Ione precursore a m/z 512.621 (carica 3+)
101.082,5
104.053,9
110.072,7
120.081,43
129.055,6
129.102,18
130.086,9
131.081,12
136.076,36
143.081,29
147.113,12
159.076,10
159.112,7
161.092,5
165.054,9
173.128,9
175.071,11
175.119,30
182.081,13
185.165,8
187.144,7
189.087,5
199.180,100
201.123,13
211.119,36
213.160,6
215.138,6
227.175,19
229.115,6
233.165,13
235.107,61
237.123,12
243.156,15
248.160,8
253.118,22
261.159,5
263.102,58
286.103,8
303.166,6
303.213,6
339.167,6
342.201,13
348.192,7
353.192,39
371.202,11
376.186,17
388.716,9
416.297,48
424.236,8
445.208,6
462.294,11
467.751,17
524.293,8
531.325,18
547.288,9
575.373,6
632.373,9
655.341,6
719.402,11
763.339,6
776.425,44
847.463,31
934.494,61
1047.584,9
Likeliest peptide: LIDFLSAGSTN[+0.9840]LKR 0.99
Intensity explained: 64%
Bonds covered: 12 of 13
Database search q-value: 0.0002
Neutral mass: 1534.841 Da
Order not shown by the fragments: none
Fragment annotation: {"immonium F": 120.081, "int. SA-CO": 131.081, "int. SA": 159.076, "int. ST-CO": 161.092, "int. LS-CO": 173.128, "y(1)": 175.119, "int. ST": 189.087, "a(2)": 199.180, "int. LS": 201.123, "b(2)": 227.175, "int. FL-CO": 233.165, "int. DF-CO": 235.107, "int. FL": 261.159, "int. DF": 263.102, "y(2)": 303.213, "b(3)": 342.201, "int. FLS": 348.192, "int. IDF": 376.186, "y(7)++": 388.716, "y(3)": 416.297, "y(8)++": 424.236, "y(9)++": 467.751, "y(10)++": 524.293, "y(4)": 531.325, "y(5)": 632.373, "y(12)++": 655.341, "y(6)": 719.402, "y(7)": 776.425, "y(8)": 847.463, "y(9)": 934.494, "y(10)": 1047.584}

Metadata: The specimen is from Drosophila melanogaster. Enzyme: trypsin. Spectra were recorded on Q Exactive using HCD fragmentation.